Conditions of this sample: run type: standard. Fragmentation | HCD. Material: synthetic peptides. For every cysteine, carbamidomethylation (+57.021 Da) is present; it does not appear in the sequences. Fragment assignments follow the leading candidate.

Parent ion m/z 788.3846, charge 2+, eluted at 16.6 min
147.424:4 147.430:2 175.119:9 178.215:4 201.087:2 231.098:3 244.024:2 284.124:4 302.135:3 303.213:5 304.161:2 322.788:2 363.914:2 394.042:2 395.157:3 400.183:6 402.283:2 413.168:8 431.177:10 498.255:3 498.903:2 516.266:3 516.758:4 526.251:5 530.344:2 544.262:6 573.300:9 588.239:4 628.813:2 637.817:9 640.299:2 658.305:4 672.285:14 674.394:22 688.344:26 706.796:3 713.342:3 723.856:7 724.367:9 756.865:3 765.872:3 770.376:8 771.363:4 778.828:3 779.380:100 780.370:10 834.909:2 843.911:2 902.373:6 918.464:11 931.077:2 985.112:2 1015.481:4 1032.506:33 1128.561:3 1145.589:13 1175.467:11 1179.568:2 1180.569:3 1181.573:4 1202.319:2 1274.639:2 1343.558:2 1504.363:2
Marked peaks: 175.119 [y1 +R] | 303.213 [y2 +K] | 402.283 [y3 +V] | 530.344 [y4 +Q] | 674.394 [y6 +GS] | 918.464 [y8 +ED] | 1032.506 [y9 +N] | 516.758 [y9++] | 1145.589 [y10 +L] | 573.300 [y10++] | 1274.639 [y11 +E] | 637.817 [y11++] | 688.344 [y12++ +T] | 723.856 [y13++ +A] | 201.087 [b2 +EA] | 302.135 [b3 +T] | 431.177 [b4 +E] | 544.262 [b5 +L] | 658.305 [b6 +N] | 902.373 [b8 +ED] | 1015.481 [y9-NH3] | 1128.561 [y10-NH3] | 628.813 [y11-H2O++] | 284.124 [b3-H2O] | 413.168 [b4-H2O] | 526.251 [b5-H2O] | 640.299 [b6-H2O] | 516.266 [a5] | 779.380 [precursor-H2O++] | 231.098 [int TE]
Possible peptides: {"EATELNEDGSQVKR": "very high"}
Formula: C63H106N20O27 | Theoretical neutral mass: 1574.7536 Da | Error: +0.6 ppm | Precursor neutral mass: 1574.755 Da | Order taken from the database: E7-D8, G9-S10